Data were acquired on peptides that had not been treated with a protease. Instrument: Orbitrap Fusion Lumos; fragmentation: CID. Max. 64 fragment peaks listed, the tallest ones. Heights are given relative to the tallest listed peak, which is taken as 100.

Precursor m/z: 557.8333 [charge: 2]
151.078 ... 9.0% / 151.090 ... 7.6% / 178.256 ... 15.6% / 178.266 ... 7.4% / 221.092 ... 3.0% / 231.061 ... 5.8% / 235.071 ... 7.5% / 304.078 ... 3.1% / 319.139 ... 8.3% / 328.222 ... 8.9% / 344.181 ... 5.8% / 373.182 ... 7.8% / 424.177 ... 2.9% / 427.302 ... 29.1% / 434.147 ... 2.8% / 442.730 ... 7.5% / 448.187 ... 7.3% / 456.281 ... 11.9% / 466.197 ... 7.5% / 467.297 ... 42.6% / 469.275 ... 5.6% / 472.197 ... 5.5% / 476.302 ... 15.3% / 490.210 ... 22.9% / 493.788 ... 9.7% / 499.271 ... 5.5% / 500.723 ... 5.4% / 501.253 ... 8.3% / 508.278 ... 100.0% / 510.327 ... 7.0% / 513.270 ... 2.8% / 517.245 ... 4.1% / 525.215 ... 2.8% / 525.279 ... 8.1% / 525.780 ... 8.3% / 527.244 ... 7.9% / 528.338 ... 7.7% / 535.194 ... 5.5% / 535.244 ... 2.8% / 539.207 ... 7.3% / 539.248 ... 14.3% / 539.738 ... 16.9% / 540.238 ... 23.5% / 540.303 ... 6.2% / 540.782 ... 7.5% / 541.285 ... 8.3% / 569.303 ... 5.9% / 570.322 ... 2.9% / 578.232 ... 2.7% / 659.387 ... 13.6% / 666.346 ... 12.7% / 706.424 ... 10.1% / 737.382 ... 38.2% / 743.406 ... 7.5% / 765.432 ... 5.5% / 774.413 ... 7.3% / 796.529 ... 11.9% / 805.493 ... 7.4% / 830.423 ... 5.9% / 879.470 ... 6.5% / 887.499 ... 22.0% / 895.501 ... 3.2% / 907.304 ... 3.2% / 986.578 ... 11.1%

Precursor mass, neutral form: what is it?
1113.652 Da, where the mass equals 2 times (m/z − 1.00728).

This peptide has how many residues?
The peptide is 9 residues long.

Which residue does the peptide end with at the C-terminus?
Y, that is, tyrosine.

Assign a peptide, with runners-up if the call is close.
KVLDKIVHY
Confidence in the match: firm, 99%
Also possible: none close

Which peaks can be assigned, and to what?
- 319.139: y2+
- 456.281: b4+
- 467.297: b8++
- 493.788: y8++
- 659.387: y5+
- 774.413: y6+
- 796.529: b7+
- 887.499: y7+

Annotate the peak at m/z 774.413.
What appears at m/z 774.413 is y6+, namely the last 6 residues (DKIVHY), charge 1+.

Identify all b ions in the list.
b4, b7 and b8.